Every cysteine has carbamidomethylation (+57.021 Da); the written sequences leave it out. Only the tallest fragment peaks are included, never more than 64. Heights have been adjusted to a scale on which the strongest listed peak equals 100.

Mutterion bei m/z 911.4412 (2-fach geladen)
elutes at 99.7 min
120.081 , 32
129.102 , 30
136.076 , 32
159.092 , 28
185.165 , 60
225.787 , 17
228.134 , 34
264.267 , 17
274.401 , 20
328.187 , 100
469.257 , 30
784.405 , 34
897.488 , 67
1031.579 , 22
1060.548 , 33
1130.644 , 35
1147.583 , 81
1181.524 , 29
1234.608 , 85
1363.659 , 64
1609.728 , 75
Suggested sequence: LVDMESSYLTVDFFR, very high, 99%
Molecular formula: C83H124N18O26S
Calculated mass: 1820.8655 Da
Matched intensity: 75%
Cleavages seen: 9 of 14
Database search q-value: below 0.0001
Source protein: Dynamin-related protein 1E (A0A3Q7EJ96)
Position in protein: 431-445
Measured neutral mass: 1820.868 Da
Identified fragments:
- b_3, 328.187
- y_10, 1234.608
- y_9, 1147.583
- y_13, 1609.728
- y_7, 897.488
- y_11, 1363.659
- a_2, 185.165
- y_6, 784.405
- y_8, 1060.548
- immonium Y, 136.076
- immonium F, 120.081
- y_3, 469.257

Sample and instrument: Organism of origin: Solanum lycopersicum. Recorded for this sample: strain: Micro-Tom; material: stamens from 10 mm floral buds. The digest was prepared with trypsin. Spectrometer: Q Exactive.